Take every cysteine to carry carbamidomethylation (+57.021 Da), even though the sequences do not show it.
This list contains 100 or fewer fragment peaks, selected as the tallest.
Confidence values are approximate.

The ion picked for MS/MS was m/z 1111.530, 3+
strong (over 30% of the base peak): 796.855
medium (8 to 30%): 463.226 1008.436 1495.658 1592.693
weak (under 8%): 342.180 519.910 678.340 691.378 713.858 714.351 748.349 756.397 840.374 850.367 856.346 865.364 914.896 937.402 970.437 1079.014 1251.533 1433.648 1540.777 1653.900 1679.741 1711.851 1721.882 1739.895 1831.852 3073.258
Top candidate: APVYLFEQVQ[Deamidated]HNLLSPPFGWASGSQDSNSR (prob. 35%); alternatively APVYLFEQ[Deamidated]VQHNLLSPPFGWASGSQDSNSR (prob. 30%); alternatively APVYLFEQVQHNLLSPPFGWASGSQDSNSR isolated at M+1 (prob. 20%); alternatively APVYLFEQVQHN[Deamidated]LLSPPFGWASGSQDSNSR (prob. 5%)
From protein: E3 ubiquitin-protein ligase UBR4 (UBR4, Q5T4S7)
Position in protein: 872-901
Observed mass: 3331.568 Da
Peak assignments under the best match: 463.23 y4, 850.37 y8, 937.40 y9, 1008.44 y10, 1251.53 y12, 1495.66 y14, 1592.69 y15, 796.86 y15 2+, 1679.74 y16, 840.37 y16 2+, 1079.01 y20 2+, 691.38 b6, 714.35 b12 2+, 1540.78 b13, 342.18 int(PPF)

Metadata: Sample species: Homo sapiens. Sample conditions: material: cultured cells; medium: RPMI 1640 with 10% fetal calf serum. Proteolytic enzyme: trypsin. The spectra were recorded with HCD fragmentation.